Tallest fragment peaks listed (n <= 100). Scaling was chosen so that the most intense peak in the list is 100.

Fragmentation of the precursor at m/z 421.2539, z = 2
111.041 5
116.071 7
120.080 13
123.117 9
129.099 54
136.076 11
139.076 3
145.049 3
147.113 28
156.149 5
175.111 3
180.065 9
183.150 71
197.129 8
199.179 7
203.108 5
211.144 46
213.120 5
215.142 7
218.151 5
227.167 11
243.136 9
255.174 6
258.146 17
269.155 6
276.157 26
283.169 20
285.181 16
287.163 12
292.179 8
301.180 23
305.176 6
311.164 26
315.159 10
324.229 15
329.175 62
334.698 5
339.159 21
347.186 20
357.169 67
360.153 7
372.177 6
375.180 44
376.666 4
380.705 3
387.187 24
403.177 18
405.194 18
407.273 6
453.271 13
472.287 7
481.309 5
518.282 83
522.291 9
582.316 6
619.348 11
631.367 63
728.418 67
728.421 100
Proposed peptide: LPLEIEK
Confidence in the match: speculative, 30%
Other possibilities: LPLELEK - speculative, 30%; IPIELEK - speculative, 30%
The sequence fits with Ile and with Leu.
Identified fragments, taking the likeliest candidate:
y1: 147.113
y2: 276.157
y4: 518.282
y5: 631.367
y6: 728.418
b2: 211.144
b3: 324.229
b4: 453.271
y2-H2O: 258.146
a2: 183.150
internal-EIE: 372.177
internal-PLEIE: 582.316

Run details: The digesting enzyme was trypsin.